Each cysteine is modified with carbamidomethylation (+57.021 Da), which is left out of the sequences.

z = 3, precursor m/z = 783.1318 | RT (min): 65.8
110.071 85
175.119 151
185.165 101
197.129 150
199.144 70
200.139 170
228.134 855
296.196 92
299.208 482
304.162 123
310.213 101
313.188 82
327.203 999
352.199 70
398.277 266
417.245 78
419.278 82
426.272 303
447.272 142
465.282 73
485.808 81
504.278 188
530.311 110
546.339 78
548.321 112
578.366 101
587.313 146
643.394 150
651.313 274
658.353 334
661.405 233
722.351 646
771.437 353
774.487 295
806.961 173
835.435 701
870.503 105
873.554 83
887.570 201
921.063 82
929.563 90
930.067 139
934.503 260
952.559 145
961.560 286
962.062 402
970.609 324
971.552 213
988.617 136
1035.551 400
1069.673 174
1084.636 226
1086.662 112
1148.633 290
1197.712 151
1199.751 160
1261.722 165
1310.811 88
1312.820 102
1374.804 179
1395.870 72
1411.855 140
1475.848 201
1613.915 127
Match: GGIVVPVIHTLLLTVLAM(ox)SIER (prob. 0.99)
Molecular formula: C107H187N27O29S | Mass error: +1.1 ppm | Matched intensity: 82% | Backbone bonds with an ion: 17 of 21 | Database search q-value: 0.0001 | Order not fixed by the main ion series: G1-I3, P6-I8
Matched peaks: 110.071 is immonium H; 175.119 is y1; 197.129 is internal VP; 199.144 is internal VV; 200.139 is a3; 228.134 is b3; 296.196 is internal VVP; 299.208 is a4; 304.162 is y2; 310.213 is internal PVI; 327.203 is b4; 352.199 is internal IHT; 398.277 is a5; 417.245 is y3; 426.272 is b5; 447.272 is internal PVIH; 465.282 is internal IHTL; 504.278 is y4; 548.321 is internal PVIHT; 587.313 is y5-CH4SO; 651.313 is y5; 658.353 is y6-CH4SO; 661.405 is internal PVIHTL; 722.351 is y6; 771.437 is y7-CH4SO; 806.961 is y14^2; 835.435 is y7; 870.503 is y8-CH4SO; 929.563 is y17-CH4SO^2; 930.067 is y17-CH4SO^2+i; 934.503 is y8; 952.559 is y17-H2O^2; 961.560 is y17^2; 962.062 is y17^2+i; 971.552 is y9-CH4SO; 1035.551 is y9; 1084.636 is y10-CH4SO; 1086.662 is b11; 1148.633 is y10; 1199.751 is b12; 1261.722 is y11; 1310.811 is y12-CH4SO; 1374.804 is y12; 1395.870 is b14-H2O; 1411.855 is y13-CH4SO; 1475.848 is y13

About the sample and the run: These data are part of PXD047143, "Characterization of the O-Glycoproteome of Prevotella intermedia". Sample from Prevotella intermedia ATCC 25611 = DSM 20706. Sample conditions: strain: ATCC 25611. Enzymatic digestion was performed using trypsin. Instrument of acquisition: Orbitrap Fusion Lumos.